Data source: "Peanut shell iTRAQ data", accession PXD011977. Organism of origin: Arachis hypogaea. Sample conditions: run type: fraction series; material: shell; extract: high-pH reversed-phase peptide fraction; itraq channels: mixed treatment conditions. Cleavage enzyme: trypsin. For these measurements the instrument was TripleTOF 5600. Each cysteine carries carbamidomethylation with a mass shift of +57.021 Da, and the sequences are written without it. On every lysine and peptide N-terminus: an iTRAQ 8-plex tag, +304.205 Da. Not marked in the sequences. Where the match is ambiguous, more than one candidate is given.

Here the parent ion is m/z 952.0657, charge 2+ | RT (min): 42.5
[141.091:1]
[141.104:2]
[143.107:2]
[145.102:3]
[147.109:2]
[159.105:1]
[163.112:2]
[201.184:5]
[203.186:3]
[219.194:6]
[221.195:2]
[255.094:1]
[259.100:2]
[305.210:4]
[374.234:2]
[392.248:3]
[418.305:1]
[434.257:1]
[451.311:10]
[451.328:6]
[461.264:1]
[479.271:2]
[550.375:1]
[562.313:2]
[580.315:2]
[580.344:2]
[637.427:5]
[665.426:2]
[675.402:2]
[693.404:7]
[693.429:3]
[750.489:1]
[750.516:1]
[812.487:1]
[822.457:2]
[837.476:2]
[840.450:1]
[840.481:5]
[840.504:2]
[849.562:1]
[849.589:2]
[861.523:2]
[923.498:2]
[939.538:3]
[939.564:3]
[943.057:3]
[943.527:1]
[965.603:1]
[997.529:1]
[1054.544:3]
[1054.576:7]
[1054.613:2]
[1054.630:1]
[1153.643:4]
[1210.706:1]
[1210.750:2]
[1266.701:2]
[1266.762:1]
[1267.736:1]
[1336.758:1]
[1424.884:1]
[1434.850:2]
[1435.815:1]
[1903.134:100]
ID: SSTLFVDVLSVK (firm)
PTMs: only the fixed ones
Molecular formula: C73[13C]14H147N19[15N]2O25
Monoisotopic mass: 1902.1287 Da
Bonds covered: 10 of 11
Order taken from the database: S10-V11
Assignments:
392.248	b(1)
451.311	y(1)
461.264	b(2)-H2O
479.271	b(2)
562.313	b(3)-H2O
580.315	b(3)
637.427	y(3)
675.402	b(4)-H2O
693.404	b(4)
750.516	y(4)
812.487	a(5)
822.457	b(5)-H2O
840.481	b(5)
849.562	y(5)
939.538	b(6)
943.057	parent-H2O++
1054.576	b(7)
1153.643	b(8)
1210.750	y(8)
1266.701	b(9)
1424.884	y(10)
1903.134	parent